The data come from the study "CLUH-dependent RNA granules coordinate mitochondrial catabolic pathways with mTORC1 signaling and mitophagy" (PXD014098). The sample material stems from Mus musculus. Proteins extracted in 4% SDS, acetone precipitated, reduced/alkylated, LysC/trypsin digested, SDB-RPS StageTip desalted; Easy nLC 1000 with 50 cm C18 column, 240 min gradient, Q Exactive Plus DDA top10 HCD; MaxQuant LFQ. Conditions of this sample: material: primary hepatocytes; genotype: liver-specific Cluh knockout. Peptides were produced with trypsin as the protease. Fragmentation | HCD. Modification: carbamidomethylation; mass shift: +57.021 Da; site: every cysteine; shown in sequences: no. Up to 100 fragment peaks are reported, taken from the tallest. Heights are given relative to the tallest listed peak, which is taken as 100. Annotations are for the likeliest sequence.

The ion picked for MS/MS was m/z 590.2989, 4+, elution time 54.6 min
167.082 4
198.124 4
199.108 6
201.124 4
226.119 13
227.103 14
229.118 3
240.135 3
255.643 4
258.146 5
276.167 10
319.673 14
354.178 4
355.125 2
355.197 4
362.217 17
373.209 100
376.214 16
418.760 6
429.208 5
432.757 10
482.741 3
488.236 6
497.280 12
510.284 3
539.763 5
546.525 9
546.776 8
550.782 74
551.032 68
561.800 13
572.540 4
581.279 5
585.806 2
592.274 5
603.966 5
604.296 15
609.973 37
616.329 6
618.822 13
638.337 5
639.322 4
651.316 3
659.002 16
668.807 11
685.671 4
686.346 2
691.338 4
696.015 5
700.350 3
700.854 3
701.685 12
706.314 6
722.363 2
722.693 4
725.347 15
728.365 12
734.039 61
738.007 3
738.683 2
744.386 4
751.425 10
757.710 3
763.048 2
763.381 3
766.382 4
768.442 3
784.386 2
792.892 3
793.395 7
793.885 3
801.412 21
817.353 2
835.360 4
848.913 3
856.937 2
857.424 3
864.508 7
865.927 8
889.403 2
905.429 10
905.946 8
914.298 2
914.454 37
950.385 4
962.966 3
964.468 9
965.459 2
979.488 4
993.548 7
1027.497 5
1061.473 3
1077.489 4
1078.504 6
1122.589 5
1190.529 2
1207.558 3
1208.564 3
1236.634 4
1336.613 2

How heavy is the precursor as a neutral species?
2357.166 Da, from (m/z − 1.00728) × 4.

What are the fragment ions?
| m/z | ion |
|---|---|
| 373.21 | y3 |
| 488.24 | y4 |
| 616.33 | y5 |
| 744.39 | y6 |
| 801.41 | y7 |
| 964.47 | y8 |
| 482.74 | y8^2+ |
| 1078.50 | y9 |
| 539.76 | y9^2+ |
| 1207.56 | y10 |
| 1336.61 | y11 |
| 668.81 | y11^2+ |
| 725.35 | y12^2+ |
| 659.00 | y16^3+ |
| 701.69 | y17^3+ |
| 734.04 | y18^3+ |
| 550.78 | y18^4+ |
| 763.05 | y19^3+ |
| 572.54 | y19^4+ |
| 258.15 | y2-H2O |
| 355.20 | y3-H2O |
| 784.39 | y7-NH3 |
| 1190.53 | y10-NH3 |
| 979.49 | y16-NH3^2+ |
| 651.32 | b6-NH3 |
| 354.18 | internal PQQ |
| 429.21 | internal GQKD |
| 638.34 | internal PQQRQ |
| 751.43 | internal PQQRQI |
| 551.03 | y18^4+ M+1 |
| 763.38 | y19^3+ M+1 |
| 1208.56 | y10 M+1 |

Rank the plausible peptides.
ASPQQRQILEENYGQKDPEK (very strong)